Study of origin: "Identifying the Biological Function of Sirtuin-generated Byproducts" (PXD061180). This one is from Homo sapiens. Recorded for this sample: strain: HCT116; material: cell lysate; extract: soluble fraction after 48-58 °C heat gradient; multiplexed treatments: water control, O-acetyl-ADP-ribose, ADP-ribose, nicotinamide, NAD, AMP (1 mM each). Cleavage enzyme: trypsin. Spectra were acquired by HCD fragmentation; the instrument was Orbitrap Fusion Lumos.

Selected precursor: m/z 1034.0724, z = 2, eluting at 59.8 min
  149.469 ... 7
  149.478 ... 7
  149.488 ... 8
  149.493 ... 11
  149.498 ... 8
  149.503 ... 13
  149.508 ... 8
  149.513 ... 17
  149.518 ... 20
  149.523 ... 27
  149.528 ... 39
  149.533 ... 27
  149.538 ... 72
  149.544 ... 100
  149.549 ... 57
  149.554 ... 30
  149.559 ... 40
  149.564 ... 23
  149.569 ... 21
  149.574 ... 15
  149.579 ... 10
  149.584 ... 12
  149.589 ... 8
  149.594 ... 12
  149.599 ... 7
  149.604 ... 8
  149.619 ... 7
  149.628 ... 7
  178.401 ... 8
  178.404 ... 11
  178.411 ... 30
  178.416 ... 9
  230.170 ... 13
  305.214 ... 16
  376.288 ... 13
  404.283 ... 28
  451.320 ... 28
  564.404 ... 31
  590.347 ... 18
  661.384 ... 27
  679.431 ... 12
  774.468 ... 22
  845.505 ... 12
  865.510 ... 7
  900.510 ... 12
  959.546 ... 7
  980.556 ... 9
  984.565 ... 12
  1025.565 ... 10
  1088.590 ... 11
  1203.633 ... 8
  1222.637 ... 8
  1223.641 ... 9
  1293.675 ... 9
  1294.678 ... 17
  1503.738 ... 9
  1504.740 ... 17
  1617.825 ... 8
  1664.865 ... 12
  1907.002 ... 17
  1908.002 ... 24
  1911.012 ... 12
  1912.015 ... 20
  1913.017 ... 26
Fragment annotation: y1 at 451.320; y2 at 564.404; y3 at 679.431; y4 at 865.510; y7 at 1222.637; y8 at 1293.675; b1 at 404.283; b3 at 590.347; b4 at 661.384; b5 at 774.468; b6 at 845.505; b7 at 959.546; b8 at 1088.590; b11 at 1503.738; a1 at 376.288; precursor-NH3++ at 1025.565; intact tag at 305.214; y7 M+1 at 1223.641
Rank 1: [+304.2071]-VGEAIANENWDLK[+304.2071], confident, 99%
Calculated monoisotopic mass: 2066.1293 Da; Error: +0.4 ppm; Bonds covered: 11 of 12